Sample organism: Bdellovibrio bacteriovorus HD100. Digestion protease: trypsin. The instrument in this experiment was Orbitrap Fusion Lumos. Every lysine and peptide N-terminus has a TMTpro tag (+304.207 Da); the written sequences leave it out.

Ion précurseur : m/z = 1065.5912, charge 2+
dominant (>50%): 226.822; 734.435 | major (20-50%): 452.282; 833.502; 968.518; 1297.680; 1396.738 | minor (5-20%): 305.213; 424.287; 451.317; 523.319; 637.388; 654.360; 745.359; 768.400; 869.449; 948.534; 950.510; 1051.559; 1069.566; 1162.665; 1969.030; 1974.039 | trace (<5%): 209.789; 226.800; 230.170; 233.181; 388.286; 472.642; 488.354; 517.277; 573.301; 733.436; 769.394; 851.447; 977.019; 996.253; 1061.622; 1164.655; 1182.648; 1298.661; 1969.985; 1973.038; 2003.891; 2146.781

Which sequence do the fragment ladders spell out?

Given a precursor m/z of 1065.5912 and a charge of 2+, the neutral mass equals 2129.168 Da.

Take water plus a proton (19.018) as the start and read the y series from the C-terminus:
y1 451.317: +432.299 = K(+304.21)
y 637.388: +186.071 = a gap consistent with W, or A + D, or E + G
y 734.435: +97.047 = P
y 833.502: +99.067 = V
y 948.534: +115.032 = D
y 1061.622: +113.088 = L/I
y 1162.665: +101.043 = T
Final y -> MH+: 967.51 = a gap, not read here

Take a proton (1.007) as the start and read the b series from the N-terminus:
b1 452.282: +451.275 = F with the terminal +304.21
b2 523.319: +71.037 = A
b3 654.360: +131.041 = M
b4 768.400: +114.040 = N
b5 869.449: +101.049 = T
b6 968.518: +99.069 = V
b7 1069.566: +101.048 = T
b8 1182.648: +113.082 = L/I
b9 1297.680: +115.032 = D
b10 1396.738: +99.058 = V

From these steps alone: FAMNTVTLDVP[186.071 Da]K. L stands for leucine or isoleucine, which have the same mass.

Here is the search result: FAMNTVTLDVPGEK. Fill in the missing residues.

186.071 Da is GE, whose residues add up to 186.064.
The peptide's calculated mass is 2129.169 Da.

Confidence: 0.99
Labelled peaks:
305.213 whole tag
424.287 a1
451.317 y1
452.282 b1
523.319 b2
637.388 y3
654.360 b3
734.435 y4
768.400 b4
833.502 y5
851.447 b5-H2O
869.449 b5
948.534 y6
950.510 b6-H2O
968.518 b6
1051.559 b7-H2O
1061.622 y7
1069.566 b7
1162.665 y8
1182.648 b8
1297.680 b9
1396.738 b10